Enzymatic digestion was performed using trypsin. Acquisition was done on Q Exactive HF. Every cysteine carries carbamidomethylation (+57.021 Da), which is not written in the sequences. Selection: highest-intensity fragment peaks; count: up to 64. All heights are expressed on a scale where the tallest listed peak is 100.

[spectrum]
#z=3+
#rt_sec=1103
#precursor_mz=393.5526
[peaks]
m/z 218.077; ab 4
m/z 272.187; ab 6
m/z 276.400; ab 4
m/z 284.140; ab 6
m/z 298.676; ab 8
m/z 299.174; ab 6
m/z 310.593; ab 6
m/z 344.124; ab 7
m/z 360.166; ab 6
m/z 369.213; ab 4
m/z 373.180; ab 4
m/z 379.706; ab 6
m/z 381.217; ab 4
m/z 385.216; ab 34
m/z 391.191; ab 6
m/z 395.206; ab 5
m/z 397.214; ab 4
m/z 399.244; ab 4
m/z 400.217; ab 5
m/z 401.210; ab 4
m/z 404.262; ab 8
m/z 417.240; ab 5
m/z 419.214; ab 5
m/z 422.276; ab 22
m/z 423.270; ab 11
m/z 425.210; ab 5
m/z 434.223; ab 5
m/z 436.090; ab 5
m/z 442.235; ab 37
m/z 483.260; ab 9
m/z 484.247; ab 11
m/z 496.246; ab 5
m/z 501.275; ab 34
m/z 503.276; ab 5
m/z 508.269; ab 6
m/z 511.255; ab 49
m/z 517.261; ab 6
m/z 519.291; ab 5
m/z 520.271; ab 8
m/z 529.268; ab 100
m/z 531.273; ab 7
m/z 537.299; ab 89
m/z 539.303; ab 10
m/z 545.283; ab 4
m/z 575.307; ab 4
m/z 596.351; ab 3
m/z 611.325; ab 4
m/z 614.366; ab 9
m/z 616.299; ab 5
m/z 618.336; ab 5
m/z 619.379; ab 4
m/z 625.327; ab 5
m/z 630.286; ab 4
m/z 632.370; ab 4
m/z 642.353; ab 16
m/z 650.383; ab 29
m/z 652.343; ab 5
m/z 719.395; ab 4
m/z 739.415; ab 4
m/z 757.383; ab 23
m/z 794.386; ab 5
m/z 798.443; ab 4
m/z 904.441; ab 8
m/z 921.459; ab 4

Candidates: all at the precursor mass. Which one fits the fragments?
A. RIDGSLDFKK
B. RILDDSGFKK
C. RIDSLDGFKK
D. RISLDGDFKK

Option A: RIDGSLDFKK.

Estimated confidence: 99%
Peak identities: 422.276 (y3+ +FKK), 537.299 (y4+ +D), 650.383 (y5+ +L), 369.213 (y6++ +S), 385.216 (b3+ +RID), 442.235 (b4+ +G), 529.268 (b5+ +S), 642.353 (b6+ +L), 757.383 (b7+ +D), 904.441 (b8+ +F), 404.262 (y3-H2O+), 519.291 (y4-H2O+), 520.271 (y4-NH3+), 632.370 (y5-H2O+), 719.395 (y6-H2O+), 425.210 (b4-NH3+), 511.255 (b5-H2O+), 625.327 (b6-NH3+), 508.269 (b9-NH3++), 501.275 (a5+)